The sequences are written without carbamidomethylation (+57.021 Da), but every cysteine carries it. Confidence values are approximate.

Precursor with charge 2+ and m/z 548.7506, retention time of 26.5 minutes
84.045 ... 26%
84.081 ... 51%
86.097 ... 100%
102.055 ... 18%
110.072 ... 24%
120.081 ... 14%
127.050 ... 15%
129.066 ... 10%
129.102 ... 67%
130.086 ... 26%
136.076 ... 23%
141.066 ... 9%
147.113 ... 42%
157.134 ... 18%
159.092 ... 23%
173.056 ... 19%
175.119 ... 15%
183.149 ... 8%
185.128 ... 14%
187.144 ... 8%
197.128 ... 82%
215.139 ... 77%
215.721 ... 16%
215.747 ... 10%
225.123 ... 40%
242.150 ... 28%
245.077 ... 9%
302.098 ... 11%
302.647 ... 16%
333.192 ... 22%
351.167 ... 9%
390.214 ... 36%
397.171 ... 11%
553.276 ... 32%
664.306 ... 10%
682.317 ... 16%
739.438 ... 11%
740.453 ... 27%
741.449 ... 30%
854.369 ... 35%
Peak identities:
84.045,imm E-H2O
84.081,imm K-NH3
86.097,imm L/I
102.055,a1
129.102,y1-H2O
130.086,y1-NH3
136.076,imm Y
147.113,y1
159.092,imm W
173.056,GD internal
215.139,a2
225.123,b2-H2O
245.077,DE internal
302.098,GDE internal
333.192,y2
390.214,y3
397.171,b4-H2O
553.276,y4
664.306,y5-H2O
682.317,y5
854.369,y7
Shortlist:
- ELGDEYGWK (almost certain)
Monoisotopic mass: 1095.4873 Da
Precursor mass error: -0.6 ppm
Explained intensity: 66%
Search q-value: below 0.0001
Taxon: Echinococcus multilocularis
Order not fixed by the main ion series: E1-L2, G3-D4

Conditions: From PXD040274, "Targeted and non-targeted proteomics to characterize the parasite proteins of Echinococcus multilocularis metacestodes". Organism: Echinococcus multilocularis. Sample conditions: material: metacestode vesicle tissue; method: nanoLC C18, Q Exactive, data-dependent label-free. Protease: trypsin. Frag. method: HCD.